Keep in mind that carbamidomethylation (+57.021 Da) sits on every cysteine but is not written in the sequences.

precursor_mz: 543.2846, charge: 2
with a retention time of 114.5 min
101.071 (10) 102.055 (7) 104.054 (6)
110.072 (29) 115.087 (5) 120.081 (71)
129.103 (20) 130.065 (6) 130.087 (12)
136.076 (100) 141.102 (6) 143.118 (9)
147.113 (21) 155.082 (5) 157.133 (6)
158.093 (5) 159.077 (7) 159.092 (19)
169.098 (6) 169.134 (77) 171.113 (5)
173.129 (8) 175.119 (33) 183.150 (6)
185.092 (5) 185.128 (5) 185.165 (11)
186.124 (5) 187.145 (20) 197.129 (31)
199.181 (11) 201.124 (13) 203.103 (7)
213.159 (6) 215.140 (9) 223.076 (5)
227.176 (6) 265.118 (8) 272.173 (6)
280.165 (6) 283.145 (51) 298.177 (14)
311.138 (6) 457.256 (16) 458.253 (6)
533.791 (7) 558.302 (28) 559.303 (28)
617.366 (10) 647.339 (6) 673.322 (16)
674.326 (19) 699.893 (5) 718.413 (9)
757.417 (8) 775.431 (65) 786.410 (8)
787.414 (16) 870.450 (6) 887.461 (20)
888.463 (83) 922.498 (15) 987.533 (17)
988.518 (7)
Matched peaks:
y1 +R 175.119
y5 617.366
y6 +T 718.413
y7 +G 775.431
y8 +F 922.498
b2 +YF 311.138
y1-NH3 158.093
y7-H2O 757.417
a2 283.145
imm. F 120.081
imm. Y 136.076
Match: YFGTTLLDR
Confidence: 0.99
Modified residues: none | Elemental formula: C50H76N12O15 | Calculated monoisotopic mass: 1084.5553 Da | Mass error: -0.6 ppm | Bonds covered: 5 of 8 | From protein: NAD-capped RNA hydrolase NUDT12 (NUDT12, E1C2E5) | Neutral mass: 1084.555 Da | Stretches of unproven order: T5-D8

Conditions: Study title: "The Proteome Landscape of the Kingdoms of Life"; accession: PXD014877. Sample details: organism: Gallus gallus; fraction: high-pH fraction 7. Digested with trypsin. Mass spectrometer: Q Exactive. Fragmentation method: HCD.